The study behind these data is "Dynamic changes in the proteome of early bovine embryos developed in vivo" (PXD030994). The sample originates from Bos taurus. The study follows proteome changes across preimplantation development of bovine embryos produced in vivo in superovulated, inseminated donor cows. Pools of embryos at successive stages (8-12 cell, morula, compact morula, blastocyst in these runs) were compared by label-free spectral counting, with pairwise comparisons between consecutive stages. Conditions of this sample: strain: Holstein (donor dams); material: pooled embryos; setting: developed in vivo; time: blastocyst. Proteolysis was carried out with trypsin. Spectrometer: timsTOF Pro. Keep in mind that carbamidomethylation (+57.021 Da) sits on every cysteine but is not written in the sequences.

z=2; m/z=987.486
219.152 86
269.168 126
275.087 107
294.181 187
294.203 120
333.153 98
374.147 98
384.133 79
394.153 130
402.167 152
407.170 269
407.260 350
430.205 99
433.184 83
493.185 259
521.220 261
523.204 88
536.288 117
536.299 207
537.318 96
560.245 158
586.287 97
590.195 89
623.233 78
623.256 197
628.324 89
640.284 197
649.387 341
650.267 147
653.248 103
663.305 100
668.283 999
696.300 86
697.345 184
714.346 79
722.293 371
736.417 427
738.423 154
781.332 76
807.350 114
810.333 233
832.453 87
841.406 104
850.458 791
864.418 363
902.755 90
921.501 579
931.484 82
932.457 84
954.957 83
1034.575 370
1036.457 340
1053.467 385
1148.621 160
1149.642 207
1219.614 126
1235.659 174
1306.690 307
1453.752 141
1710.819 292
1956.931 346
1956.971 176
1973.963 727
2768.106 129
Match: FVCNFASNLANSLELFK
How sure: high, 99%
Other contenders: -
Modifications: only the fixed ones | Molecular formula: C90H136N22O26S | Theoretical neutral mass: 1972.9717 Da | Backbone bonds with an ion: 14 of 16 | Source protein: NACHT, LRR and PYD domains-containing protein 9 (NLRP9, Q288C4) | Measured neutral mass: 1972.957 Da
Peak assignments: 219.152 [a2] | 294.181 [y2] | 333.153 [int NFA] | 374.147 [int VCN] | 407.170 [b3] | 407.260 [y3] | 493.185 [int CNFA] | 521.220 [b4] | 536.299 [y4] | 640.284 [a5] | 649.387 [y5] | 650.267 [b5-18] | 668.283 [b5] | 722.293 [b6-17] | 736.417 [y6] | 832.453 [y7-18] | 850.458 [y7] | 864.418 [y15^2] | 921.501 [y8] | 1034.575 [y9] | 1036.457 [b9-17] | 1053.467 [b9] | 1148.621 [y10] | 1235.659 [y11] | 1306.690 [y12] | 1453.752 [y13] | 1710.819 [y15-17] | 1973.963 [parent]